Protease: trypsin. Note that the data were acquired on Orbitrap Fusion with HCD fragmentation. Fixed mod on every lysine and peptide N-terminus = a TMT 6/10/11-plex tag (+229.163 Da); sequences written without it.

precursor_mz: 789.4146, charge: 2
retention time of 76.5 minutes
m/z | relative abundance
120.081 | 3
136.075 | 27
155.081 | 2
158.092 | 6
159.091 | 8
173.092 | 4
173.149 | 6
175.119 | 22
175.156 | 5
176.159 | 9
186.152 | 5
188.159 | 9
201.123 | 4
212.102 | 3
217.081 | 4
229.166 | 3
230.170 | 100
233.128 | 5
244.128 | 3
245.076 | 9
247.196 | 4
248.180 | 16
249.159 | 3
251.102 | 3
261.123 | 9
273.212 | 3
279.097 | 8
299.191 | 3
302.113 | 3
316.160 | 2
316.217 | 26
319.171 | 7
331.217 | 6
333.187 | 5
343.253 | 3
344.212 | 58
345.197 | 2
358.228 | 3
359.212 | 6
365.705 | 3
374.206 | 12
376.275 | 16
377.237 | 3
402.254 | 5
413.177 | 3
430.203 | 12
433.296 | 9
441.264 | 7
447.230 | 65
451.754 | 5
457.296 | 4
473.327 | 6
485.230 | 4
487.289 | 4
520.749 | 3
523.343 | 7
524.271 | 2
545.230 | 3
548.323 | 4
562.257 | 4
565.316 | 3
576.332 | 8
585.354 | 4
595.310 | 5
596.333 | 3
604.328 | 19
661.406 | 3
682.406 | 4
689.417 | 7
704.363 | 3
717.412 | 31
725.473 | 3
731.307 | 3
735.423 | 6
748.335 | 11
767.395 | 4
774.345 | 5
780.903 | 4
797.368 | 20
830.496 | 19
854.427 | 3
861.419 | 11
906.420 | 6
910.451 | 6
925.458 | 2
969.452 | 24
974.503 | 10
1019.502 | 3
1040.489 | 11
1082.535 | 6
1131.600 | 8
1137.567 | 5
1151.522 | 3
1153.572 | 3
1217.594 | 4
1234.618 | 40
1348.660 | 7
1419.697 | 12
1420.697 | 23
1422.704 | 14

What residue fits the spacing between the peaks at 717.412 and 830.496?
Spacing 113.084 -> leucine or isoleucine (L/I), residue mass 113.084.

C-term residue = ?
R (arginine).

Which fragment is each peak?
* 136.075 = Imm-Y
* 158.092 = y1-NH3
* 159.091 = Imm-W
* 175.119 = y1
* 230.170 = intact tag
* 233.128 = int PY-CO
* 261.123 = int PY
* 302.113 = int WD
* 316.160 = y3-NH3
* 316.217 = a1
* 333.187 = y3
* 344.212 = b1
* 374.206 = int PYL
* 430.203 = y4-NH3
* 441.264 = b2
* 447.230 = y4
* 487.289 = int PYLI
* 545.230 = y5-NH3
* 562.257 = y5
* 576.332 = a3
* 604.328 = b3
* 689.417 = a4
* 717.412 = b4
* 731.307 = y6-NH3
* 748.335 = y6
* 780.903 = precursor-NH3++
* 830.496 = b5
* 861.419 = y7
* 974.503 = y8
* 1131.600 = b7
* 1137.567 = y9
* 1217.594 = y10-NH3
* 1234.618 = y10

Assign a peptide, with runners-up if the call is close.
1) NPYLIWDNGTR, probability 99%